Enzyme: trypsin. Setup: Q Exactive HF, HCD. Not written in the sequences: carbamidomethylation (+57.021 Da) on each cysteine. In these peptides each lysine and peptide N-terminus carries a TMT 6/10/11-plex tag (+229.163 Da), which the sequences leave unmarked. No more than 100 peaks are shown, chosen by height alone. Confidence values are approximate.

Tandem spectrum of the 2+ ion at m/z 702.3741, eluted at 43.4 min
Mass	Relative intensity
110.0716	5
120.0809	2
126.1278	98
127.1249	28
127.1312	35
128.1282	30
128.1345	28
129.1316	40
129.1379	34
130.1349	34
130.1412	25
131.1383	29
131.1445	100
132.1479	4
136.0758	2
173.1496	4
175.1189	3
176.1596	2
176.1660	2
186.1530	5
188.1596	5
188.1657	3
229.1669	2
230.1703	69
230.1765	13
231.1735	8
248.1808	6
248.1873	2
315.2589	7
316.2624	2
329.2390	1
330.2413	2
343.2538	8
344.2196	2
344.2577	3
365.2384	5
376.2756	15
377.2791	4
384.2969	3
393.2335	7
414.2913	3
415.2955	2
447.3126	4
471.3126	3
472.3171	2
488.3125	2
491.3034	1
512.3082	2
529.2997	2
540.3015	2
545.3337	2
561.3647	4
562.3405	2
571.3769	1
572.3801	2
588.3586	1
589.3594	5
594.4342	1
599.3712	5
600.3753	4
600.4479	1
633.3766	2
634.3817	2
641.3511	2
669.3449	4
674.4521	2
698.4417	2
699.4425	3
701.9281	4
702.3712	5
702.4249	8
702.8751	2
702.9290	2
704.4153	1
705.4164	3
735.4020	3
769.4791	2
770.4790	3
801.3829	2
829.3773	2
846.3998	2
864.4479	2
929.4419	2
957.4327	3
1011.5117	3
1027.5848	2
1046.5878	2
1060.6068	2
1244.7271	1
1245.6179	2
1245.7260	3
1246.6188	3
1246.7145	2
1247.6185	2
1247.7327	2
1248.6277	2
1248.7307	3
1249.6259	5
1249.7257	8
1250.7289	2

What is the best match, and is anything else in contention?
* YFECQAK: 99%

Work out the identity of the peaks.
120.0809 -> immonium F; 126.1278 -> reporter ion; 127.1249 -> reporter ion; 127.1312 -> reporter ion; 128.1282 -> reporter ion; 128.1345 -> reporter ion; 129.1316 -> reporter ion; 129.1379 -> reporter ion; 130.1349 -> reporter ion; 130.1412 -> reporter ion; 131.1383 -> reporter ion; 131.1445 -> reporter ion; 132.1479 -> reporter ion isotope; 136.0758 -> immonium Y; 230.1703 -> cleaved tag; 231.1735 -> cleaved tag isotope; 365.2384 -> a1; 376.2756 -> y1; 377.2791 -> y1 isotope; 393.2335 -> b1; 447.3126 -> y2; 512.3082 -> a2; 540.3015 -> b2; 641.3511 -> a3; 669.3449 -> b3; 702.3712 -> parent^2+; 702.8751 -> parent^2+ isotope; 735.4020 -> y4; 801.3829 -> a4; 829.3773 -> b4; 864.4479 -> y5; 929.4419 -> a5; 957.4327 -> b5; 1011.5117 -> y6